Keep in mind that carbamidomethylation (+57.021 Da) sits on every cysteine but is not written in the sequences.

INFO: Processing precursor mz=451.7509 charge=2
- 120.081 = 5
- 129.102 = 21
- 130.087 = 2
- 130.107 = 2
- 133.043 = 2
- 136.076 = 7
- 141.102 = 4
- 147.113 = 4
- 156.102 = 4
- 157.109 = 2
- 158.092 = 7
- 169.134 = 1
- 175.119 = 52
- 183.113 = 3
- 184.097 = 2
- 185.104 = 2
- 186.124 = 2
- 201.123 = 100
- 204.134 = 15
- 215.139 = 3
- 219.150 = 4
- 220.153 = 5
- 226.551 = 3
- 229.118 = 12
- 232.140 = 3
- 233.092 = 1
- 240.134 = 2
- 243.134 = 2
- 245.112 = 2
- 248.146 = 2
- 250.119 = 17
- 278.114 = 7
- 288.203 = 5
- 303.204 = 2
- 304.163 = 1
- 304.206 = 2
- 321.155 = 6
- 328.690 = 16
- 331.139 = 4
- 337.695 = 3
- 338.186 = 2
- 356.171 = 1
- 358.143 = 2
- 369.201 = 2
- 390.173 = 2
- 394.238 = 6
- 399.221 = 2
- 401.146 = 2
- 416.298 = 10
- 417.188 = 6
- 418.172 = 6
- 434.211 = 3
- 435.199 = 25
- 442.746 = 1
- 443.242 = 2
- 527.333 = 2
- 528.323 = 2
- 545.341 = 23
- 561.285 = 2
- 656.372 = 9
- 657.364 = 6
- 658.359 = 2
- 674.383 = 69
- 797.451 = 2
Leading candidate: DIEEKLR
Conf.: moderate, 75%
Other contenders: DLEEKIR (very low, 10%); DIEEKIR (very low, 10%)
These differ only by I and L, which have the same mass.
Precursor neutral mass: 901.487 Da
Matched peaks, assuming the first: y1 175.119 | y2 288.203 | y3 416.298 | y4 545.341 | y5 674.383 | y5++ 337.695 | y6++ 394.238 | b2 229.118 | y1-H2O 157.109 | y1-NH3 158.092 | y4-H2O 527.333 | y5-H2O 656.372 | y5-H2O++ 328.690 | a2 201.123 | precursor-H2O++ 442.746 | precursor-NH3++ 443.242 | IE-CO internal 215.139 | IE internal 243.134

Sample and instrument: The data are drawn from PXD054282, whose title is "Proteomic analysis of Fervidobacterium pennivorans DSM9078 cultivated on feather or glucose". The biological source of the sample is Fervidobacterium pennivorans DSM 9078. Conditions of this sample: strain: DSM 9078; genome: CP003260. Peptides were produced with trypsin as the protease. These spectra were measured on Orbitrap Exploris 480.